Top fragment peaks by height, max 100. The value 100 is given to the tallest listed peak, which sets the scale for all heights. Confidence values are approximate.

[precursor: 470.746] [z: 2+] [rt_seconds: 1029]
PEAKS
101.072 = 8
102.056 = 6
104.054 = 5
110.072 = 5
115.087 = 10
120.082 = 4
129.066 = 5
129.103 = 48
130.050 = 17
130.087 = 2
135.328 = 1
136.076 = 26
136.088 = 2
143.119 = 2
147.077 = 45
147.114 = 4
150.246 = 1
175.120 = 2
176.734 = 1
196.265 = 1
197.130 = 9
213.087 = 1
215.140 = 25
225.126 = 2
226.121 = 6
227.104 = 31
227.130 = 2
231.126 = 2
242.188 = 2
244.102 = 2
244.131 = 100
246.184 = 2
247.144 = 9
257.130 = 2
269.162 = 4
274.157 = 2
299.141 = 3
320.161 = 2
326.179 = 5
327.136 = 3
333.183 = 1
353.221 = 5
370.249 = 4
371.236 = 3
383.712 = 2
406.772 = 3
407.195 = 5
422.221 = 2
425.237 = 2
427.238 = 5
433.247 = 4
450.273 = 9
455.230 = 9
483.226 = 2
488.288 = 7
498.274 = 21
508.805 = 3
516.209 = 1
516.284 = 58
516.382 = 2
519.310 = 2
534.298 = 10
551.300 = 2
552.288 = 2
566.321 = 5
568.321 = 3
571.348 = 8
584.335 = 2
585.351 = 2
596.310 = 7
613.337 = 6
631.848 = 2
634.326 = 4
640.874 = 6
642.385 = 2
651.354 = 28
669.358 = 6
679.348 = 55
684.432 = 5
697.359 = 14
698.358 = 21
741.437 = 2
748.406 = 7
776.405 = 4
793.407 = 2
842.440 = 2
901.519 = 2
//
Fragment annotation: 101.072 [immonium Q]; 102.056 [a1]; 129.066 [y1-H2O]; 130.050 [y1-NH3]; 136.076 [immonium Y]; 147.077 [y1]; 215.140 [a2]; 225.126 [b2-H2O]; 226.121 [y2-H2O]; 227.104 [y2-NH3]; 242.188 [int IK]; 244.131 [y2]; 299.141 [int YY-CO]; 327.136 [int YY]; 353.221 [b3-H2O]; 407.195 [y3]; 455.230 [int KYY]; 516.284 [b4-H2O]; 534.298 [b4]; 552.288 [int KYYP]; 679.348 [b5-H2O]; 697.359 [b5]; 698.358 [y5]; 776.405 [b6-H2O]
Sequence: EIKYYPQ (confidence 98%)
Modified residues: none; Chemical formula: C45H65N9O13; Theoretical neutral mass: 939.4702 Da; Observed mass: 939.477 Da; Cleavage: one end was not made by the enzyme; Stretches of unproven order: E1-I2, K3-Y4

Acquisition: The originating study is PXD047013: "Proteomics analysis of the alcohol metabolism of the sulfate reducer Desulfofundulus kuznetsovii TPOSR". The biological material was derived from Desulfofundulus sp. TPOSR. Sample conditions: strain: TPOSR (DSM 110707); genome: GCF_011393055.1; material: cells; treatment: methanol (20 mM) as electron donor; time: mid-exponential phase. Cleavage enzyme: trypsin. Mass spectrometer Orbitrap Exploris 480, fragmentation HCD.